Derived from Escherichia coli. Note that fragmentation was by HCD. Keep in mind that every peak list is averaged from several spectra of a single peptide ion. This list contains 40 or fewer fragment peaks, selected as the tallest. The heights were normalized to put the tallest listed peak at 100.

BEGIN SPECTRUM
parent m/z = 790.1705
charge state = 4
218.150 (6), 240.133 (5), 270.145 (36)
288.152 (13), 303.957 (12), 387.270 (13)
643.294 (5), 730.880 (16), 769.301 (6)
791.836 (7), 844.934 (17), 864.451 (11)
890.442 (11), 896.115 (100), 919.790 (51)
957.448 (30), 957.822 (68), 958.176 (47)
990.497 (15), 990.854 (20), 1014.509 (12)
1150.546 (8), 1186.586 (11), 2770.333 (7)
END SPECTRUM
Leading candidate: STVLAPTTVVTRQDIDRWQSTSVNDVLR
Match probability: 90%
Lower-ranked matches: none
PTMs: none
Monoisotopic mass: 3156.6527 Da
Organism: Escherichia coli
Order taken from the database: S1-V3, P6-D14, I15-D16, R17-Q19, S20-D25, V26-R28
Ions assigned:
- y23+++, 896.115
- y24+++, 919.790
- b3-H2O, 270.145
- y16-H2O++, 957.448
- y14++, 844.934
- y12++, 730.880
- y9, 990.497
- y3, 387.270
- b3, 288.152